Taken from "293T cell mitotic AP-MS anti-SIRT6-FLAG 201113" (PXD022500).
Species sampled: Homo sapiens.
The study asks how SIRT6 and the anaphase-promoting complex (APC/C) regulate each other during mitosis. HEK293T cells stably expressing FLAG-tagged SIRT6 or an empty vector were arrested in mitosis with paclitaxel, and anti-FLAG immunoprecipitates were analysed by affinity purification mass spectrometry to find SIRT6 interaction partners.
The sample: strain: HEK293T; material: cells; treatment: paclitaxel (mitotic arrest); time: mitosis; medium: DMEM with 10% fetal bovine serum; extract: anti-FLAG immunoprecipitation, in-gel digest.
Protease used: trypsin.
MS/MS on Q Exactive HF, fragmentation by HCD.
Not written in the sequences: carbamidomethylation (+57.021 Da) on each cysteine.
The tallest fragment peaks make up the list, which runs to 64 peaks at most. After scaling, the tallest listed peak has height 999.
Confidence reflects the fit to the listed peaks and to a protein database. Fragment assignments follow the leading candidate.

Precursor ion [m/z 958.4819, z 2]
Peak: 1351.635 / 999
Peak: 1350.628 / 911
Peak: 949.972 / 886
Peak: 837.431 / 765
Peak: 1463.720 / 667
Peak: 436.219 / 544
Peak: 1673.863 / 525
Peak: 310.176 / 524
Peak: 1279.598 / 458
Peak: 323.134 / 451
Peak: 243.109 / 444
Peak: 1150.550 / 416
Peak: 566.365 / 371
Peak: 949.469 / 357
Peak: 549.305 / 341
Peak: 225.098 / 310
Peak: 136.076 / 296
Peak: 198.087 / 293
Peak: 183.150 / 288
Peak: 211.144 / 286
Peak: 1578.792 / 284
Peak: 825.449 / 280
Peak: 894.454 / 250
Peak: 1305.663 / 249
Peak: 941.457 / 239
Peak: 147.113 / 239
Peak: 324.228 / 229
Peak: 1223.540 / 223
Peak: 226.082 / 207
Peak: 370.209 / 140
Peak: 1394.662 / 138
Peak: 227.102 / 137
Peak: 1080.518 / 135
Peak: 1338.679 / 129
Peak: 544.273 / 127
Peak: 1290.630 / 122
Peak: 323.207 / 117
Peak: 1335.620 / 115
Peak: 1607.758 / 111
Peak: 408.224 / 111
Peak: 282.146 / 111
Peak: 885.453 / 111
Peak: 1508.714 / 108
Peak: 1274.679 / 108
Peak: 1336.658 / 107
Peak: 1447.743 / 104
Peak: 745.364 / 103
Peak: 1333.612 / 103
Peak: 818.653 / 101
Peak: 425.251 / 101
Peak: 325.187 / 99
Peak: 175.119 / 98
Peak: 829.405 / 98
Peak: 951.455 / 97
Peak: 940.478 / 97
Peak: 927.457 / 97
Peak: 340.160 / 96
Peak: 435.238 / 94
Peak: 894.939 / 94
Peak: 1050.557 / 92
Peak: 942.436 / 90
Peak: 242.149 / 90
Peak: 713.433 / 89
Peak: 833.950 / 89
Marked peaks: none made
Candidate peptides: unidentified
Neutral mass: 1914.949 Da